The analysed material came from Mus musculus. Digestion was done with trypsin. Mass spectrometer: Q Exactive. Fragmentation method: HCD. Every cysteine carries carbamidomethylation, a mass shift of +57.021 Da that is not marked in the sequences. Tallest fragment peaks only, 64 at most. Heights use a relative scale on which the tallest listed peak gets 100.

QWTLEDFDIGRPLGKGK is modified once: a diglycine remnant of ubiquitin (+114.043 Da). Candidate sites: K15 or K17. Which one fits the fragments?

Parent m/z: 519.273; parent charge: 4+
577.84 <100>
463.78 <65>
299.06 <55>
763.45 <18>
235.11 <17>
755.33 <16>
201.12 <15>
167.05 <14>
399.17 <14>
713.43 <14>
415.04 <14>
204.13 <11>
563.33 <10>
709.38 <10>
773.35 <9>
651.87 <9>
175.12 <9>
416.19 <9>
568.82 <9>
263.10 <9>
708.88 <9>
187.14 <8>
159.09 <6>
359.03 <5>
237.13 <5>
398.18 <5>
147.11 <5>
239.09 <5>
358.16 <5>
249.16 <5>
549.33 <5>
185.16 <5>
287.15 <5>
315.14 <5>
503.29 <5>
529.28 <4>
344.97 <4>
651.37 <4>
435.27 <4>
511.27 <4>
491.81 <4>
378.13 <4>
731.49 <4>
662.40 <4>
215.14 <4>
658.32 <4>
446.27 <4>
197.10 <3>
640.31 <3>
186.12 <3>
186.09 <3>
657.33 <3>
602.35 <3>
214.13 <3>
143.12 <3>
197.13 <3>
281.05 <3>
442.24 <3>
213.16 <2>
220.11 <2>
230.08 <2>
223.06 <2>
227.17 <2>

Compatible with y_1 at 147.11 and y_2 at 204.13: K15. Not compatible: K17. Answer: K15 (QWTLEDFDIGRPLGK(gg)GK).

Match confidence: 99%
Assigned peaks: 147.11 is y_1, 159.09 is imm(W), 186.12 is y_2-H2O, 187.14 is internal TL-CO, 197.13 is internal TL-H2O, 204.13 is y_2, 214.13 is internal GR, 215.14 is internal TL, 235.11 is internal DF-CO, 263.10 is internal DF, 287.15 is a_2, 315.14 is b_2, 358.16 is internal LED, 378.13 is internal DFD, 398.18 is b_3-H2O, 399.17 is b_3-NH3, 416.19 is b_3, 435.27 is y_7^2, 442.24 is internal DIGR, 446.27 is y_3, 463.78 is y_8^2, 503.29 is y_4, 511.27 is b_4-H2O, 529.28 is b_4, 568.82 is y_10-H2O^2, 577.84 is y_10^2, 640.31 is b_5-H2O, 651.37 is y_11^2, 658.32 is b_5, 708.88 is y_12^2, 709.38 is y_12^2 M+1, 713.43 is y_6, 755.33 is b_6-H2O, 773.35 is b_6